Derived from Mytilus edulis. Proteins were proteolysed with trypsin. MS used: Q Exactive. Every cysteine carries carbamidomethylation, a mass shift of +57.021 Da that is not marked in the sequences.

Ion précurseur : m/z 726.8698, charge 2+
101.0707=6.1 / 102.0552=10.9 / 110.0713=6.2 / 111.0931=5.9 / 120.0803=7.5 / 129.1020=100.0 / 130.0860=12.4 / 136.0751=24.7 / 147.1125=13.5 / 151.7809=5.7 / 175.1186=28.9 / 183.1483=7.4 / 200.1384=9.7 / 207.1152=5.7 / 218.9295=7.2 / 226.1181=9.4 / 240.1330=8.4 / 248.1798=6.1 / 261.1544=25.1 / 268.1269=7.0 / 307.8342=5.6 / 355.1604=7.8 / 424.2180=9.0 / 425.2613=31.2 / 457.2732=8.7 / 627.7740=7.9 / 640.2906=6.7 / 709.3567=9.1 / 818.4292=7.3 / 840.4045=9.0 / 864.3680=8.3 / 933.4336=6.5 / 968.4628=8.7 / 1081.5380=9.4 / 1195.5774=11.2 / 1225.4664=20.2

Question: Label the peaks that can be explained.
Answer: 101.0707: Imm-Q | 102.0552: Imm-E | 129.1020: y1-H2O | 130.0860: y1-NH3 | 136.0751: Imm-Y | 147.1125: y1 | 240.1330: b2-H2O | 261.1544: y2 | 355.1604: b3-NH3 | 424.2180: y3 | 640.2906: y5 | 840.4045: y7 | 968.4628: y8 | 1081.5380: y9 | 1195.5774: y10

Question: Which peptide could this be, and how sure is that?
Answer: KENLQLSSEYNK
Certainty: 0.99

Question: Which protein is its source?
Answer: Sarcolemmal membrane-associated protein (MEDL_66426, A0A8S3VAH1), residues 719 to 730.

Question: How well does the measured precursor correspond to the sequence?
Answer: theoretical_mz=726.8701; error=-0.4 ppm.